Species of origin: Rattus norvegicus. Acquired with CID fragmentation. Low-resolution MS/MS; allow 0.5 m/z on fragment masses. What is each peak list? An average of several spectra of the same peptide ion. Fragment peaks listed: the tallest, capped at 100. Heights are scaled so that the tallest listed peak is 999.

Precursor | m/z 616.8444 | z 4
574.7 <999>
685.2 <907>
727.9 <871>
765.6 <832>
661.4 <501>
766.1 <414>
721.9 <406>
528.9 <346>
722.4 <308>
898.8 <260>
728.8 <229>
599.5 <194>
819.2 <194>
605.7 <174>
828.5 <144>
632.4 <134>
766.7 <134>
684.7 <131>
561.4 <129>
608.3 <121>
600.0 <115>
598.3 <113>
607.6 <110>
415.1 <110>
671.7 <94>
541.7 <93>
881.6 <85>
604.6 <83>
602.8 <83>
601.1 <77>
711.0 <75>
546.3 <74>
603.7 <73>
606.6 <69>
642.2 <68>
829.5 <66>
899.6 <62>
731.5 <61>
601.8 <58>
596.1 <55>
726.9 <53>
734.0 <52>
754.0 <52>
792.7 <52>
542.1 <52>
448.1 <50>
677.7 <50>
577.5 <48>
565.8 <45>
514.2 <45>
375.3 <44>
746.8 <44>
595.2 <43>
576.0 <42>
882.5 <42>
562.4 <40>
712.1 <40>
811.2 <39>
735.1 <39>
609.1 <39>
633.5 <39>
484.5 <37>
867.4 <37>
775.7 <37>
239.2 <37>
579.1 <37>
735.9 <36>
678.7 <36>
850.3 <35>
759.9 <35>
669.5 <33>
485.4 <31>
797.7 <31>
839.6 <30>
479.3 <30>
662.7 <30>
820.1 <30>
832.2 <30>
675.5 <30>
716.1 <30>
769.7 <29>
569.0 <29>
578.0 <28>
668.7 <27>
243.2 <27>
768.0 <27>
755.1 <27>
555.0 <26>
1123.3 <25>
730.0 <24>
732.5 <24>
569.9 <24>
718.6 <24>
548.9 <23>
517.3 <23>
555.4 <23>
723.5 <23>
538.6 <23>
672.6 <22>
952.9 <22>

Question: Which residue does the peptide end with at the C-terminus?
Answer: R, that is, arginine.

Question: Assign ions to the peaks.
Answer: y3+ (375.3); y4+ (561.4); y5+ (632.4); y6+ (731.5); y7+ (828.5); y7++ (415.1); y10++ (607.6); y11++ (671.7); y13+++ (528.9); y15++ (898.8); y15+++ (599.5); y17+++ (661.4); y18+++ (685.2); y19+++ (727.9); y20+++ (765.6); b7+ (669.5); b9+ (881.6); b15++ (819.2); y5+ isotope (633.5); y6+ isotope (732.5); y7+ isotope (829.5); b9+ isotope (882.5)

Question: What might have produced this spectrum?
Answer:
1) GLLEAGKPDLEKQEKPVAWLSR: 99%

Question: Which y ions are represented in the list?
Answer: y3, y4, y5, y6, y7, y10, y11, y13, y15, y17, y18, y19 and y20.

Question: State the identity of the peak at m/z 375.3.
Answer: For m/z 375.3, the assignment is y3+: the last 3 residues (LSR), charge 1+.

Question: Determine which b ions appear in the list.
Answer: b7, b9 and b15.

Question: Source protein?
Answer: Antigen-presenting glycoprotein CD1d (Cd1d, Q63493), residues 191 to 212.